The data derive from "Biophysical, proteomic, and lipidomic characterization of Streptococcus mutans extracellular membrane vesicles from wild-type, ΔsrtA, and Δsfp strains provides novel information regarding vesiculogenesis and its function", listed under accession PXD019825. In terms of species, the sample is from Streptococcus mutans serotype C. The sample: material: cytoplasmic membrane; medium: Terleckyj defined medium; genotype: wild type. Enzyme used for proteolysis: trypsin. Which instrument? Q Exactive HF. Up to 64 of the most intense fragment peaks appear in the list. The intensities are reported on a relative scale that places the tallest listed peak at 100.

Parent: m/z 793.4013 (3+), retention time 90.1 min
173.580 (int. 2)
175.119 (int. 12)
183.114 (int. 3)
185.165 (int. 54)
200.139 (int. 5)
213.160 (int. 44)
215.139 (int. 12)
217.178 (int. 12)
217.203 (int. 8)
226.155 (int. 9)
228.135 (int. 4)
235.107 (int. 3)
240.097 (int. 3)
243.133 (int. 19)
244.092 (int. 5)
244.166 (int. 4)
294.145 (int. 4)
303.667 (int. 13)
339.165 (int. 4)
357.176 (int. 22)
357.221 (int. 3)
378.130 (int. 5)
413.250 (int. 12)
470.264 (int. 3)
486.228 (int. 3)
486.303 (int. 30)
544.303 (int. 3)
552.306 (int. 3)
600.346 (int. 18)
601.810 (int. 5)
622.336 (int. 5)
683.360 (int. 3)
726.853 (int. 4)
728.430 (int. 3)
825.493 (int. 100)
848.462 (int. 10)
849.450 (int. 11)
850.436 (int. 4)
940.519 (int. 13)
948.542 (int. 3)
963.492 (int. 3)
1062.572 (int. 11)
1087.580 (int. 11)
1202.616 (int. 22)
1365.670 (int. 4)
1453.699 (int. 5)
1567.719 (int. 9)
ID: LVIENLEDSYN[Deamidated]FDPKNPTLR [99%]
Modifications: deamidation on N11
Error: +0.8 ppm
Share of listed intensity explained: 77%
Cleavages seen: 10 of 19
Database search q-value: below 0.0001
Protein: Aldehyde-alcohol dehydrogenase (adhE, A0AAX1K2M4)
Protein's organism: Streptococcus mutans
Precursor neutral mass: 2377.182 Da
Residues the ladder does not order: L1-V2, I3-D8, P14-K15, P17-L19
Fragment annotation: {"825.493": "y(7)", "185.165": "a(2)", "213.160": "b(2)", "486.303": "y(4)", "357.176": "int IEN", "1202.616": "y(10)", "243.133": "int IE", "600.346": "y(5)", "940.519": "y(8)", "413.250": "y(7)^2+", "215.139": "int TL", "175.119": "y(1)", "1087.580": "y(9)", "226.155": "int PK", "200.139": "int NL-CO", "244.092": "int EN", "601.810": "y(10)^2+", "378.130": "int N[Deamidated]FD", "726.853": "y(12)^2+", "228.135": "int NL", "339.165": "int IEN-H2O", "1365.670": "y(11)", "544.303": "y(9)^2+", "552.306": "b(5)-NH3"}